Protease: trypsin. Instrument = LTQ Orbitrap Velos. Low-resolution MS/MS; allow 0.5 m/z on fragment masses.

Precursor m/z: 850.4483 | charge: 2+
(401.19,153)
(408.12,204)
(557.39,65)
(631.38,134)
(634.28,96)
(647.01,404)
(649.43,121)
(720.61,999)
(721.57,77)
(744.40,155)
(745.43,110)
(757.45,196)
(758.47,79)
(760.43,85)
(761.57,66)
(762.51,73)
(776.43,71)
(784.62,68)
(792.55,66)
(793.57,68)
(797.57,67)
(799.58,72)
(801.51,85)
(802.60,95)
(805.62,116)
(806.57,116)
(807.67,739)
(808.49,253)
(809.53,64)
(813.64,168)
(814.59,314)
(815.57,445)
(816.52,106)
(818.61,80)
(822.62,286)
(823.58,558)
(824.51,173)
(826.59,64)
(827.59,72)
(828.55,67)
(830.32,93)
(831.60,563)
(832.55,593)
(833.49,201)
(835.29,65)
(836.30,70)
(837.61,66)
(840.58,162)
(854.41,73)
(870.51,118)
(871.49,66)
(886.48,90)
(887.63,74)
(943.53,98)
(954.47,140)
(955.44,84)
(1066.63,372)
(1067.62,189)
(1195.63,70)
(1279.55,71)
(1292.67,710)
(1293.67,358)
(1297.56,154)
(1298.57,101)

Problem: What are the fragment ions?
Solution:
557.39 y5
757.45 y7
870.51 y8
1066.63 y10
1195.63 y11
1292.67 y12
647.01 y12(2+)
720.61 y13(2+)
408.12 b3
634.28 b5
830.32 b7
943.53 b8
758.47 y7+i
871.49 y8+i
1067.62 y10+i
1293.67 y12+i

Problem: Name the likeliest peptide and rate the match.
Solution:
  MEFPEPVISLAIEPK [secure]

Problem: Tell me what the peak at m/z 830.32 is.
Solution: The m/z 830.32 peak is b7, meaning the first 7 residues (MEFPEPV), charge 1+.

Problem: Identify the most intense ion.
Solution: The ion y13(2+) accounts for m/z 720.61: the last 13 residues (FPEPVISLAIEPK), charge 2+.

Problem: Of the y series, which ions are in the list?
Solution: y5, y7, y8, y10, y11, y12 and y13.